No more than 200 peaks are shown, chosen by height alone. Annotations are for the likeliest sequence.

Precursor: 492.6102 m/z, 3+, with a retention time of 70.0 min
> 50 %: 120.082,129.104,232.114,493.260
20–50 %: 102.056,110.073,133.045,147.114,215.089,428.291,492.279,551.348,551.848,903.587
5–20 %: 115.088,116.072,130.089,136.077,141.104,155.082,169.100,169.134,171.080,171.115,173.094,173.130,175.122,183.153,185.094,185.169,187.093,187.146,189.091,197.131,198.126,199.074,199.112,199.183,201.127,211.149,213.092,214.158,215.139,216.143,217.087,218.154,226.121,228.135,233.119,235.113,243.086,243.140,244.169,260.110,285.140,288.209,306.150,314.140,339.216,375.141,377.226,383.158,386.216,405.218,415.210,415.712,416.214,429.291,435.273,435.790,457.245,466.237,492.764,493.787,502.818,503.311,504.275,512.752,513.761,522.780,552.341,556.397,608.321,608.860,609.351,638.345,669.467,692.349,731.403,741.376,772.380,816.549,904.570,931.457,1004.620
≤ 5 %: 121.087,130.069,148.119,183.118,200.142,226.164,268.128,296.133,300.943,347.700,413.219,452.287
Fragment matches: 120.082 immonium F; 121.087 immonium F 13C; 129.104 y1-H2O; 130.089 y1-NH3; 133.045 a1; 147.114 y1; 148.119 y1 13C; 200.142 y2-H2O; 201.127 y2-NH3; 218.154 y2; 232.114 a2; 233.119 a2 13C; 260.110 b2; 314.140 internal-DPT; 375.141 b3; 428.291 y4; 429.291 y4 13C; 452.287 y8++; 502.818 y9++; 551.348 y10++; 551.848 y10++ 13C; 556.397 y5; 608.860 y11++; 669.467 y6; 816.549 y7; 903.587 y8; 1004.620 y9
Assignment: C[+57.0215]VDPTSFLKPIAK [0.99]
PTMs: carbamidomethylation on C1 | Chemical formula: C67H110N16O19S | Calculated mass: 1474.7854 Da | Matched intensity: 43% | Backbone bonds with an ion: 10 of 12 | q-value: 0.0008 | Observed mass: 1474.809 Da | Order taken from the database: C1-V2, P10-I11

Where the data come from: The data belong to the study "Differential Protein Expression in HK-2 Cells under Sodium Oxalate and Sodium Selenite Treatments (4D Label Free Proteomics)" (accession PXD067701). Species of origin: Homo sapiens. The sample: strain: HK-2; material: cells; treatment: sodium oxalate. Digestion protease: trypsin. Fragmentation by HCD; spectra measured on Q Exactive.